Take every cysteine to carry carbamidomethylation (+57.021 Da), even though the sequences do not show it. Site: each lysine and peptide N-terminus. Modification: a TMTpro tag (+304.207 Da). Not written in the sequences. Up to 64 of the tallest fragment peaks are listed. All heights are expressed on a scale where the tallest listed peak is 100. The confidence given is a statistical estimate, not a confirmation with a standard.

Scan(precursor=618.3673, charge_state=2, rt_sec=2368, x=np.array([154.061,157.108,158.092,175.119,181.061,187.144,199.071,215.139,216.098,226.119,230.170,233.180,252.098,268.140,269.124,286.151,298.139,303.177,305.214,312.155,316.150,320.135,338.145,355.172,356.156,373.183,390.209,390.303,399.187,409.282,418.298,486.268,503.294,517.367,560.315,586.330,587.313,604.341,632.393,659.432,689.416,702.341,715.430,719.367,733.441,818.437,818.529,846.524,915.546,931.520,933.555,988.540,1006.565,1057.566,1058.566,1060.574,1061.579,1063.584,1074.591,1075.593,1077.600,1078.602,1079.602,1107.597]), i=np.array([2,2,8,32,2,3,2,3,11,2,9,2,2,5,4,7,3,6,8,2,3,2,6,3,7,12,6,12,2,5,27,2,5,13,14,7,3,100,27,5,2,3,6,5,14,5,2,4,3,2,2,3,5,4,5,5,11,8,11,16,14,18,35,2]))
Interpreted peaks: y5 at 604.341 | y1 at 175.119 | b3 at 632.393 | b1 at 418.298 | b4 at 733.441 | b2 at 517.367 | y3-NH3 at 373.183 | a1 at 390.303 | internal-SQ at 216.098 | whole tag at 305.214 | y1-NH3 at 158.092 | y2-NH3 at 286.151 | y5-H2O at 586.330 | y2 at 303.177 | y3 at 390.209 | b4-H2O at 715.430 | y7 at 818.437 | y6 at 719.367 | y4 at 503.294 | b5 at 846.524 | y5-NH3 at 587.313 | y6-NH3 at 702.341 | internal-TL-CO at 187.144 | b6-H2O at 915.546 | internal-TL at 215.139 | internal-VDT-H2O at 298.139 | internal-VDT at 316.150 | y4-NH3 at 486.268 | y1-H2O at 157.108 | b6 at 933.555 | a5 at 818.529
Candidates, best first:
1. LVDTLSQR (0.99)
Mods: only the fixed ones
Molecular formula: C47[13C]7H95N13[15N]2O17
Error: -0.4 ppm
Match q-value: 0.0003
Measured neutral mass: 1234.720 Da

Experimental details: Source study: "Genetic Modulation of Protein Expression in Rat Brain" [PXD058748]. The sample comes from Rattus norvegicus. Experimental condition: material: whole brain. The proteins were cleaved with trypsin. MS instrument: Orbitrap Fusion | fragmentation: HCD.